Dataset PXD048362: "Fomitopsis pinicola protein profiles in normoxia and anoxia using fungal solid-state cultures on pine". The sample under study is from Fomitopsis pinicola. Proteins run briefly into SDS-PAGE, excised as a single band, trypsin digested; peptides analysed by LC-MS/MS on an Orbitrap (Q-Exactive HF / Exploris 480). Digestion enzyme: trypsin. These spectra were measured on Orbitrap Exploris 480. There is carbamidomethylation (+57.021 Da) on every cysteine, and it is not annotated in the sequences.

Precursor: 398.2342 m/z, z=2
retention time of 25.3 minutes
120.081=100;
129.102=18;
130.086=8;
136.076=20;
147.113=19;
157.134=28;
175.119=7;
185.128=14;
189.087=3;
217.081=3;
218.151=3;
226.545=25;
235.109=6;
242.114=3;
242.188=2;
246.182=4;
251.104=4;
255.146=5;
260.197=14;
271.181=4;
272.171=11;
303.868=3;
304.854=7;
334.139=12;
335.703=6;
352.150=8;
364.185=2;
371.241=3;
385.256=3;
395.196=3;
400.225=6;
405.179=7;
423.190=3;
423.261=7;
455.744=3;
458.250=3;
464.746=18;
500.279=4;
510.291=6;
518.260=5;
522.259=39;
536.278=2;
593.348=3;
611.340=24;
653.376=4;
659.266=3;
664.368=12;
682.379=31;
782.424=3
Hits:
* LATSYLK [moderate, 75%]
* IATSYLK [very low, 25%]
These differ only by I and L, which have the same mass.
Peak assignments, taking the likeliest candidate:
- 147.11: y1
- 260.20: y2
- 423.26: y3
- 510.29: y4
- 611.34: y5
- 682.38: y6
- 185.13: b2
- 536.28: b5
- 129.10: y1-H2O
- 130.09: y1-NH3
- 242.19: y2-H2O
- 664.37: y6-H2O
- 518.26: b5-H2O
- 157.13: a2
- 334.14: int(TSY-H2O)
- 352.15: int(TSY)
- 364.19: int(SYL)
- 423.19: int(ATSY)
- 136.08: imm(Y)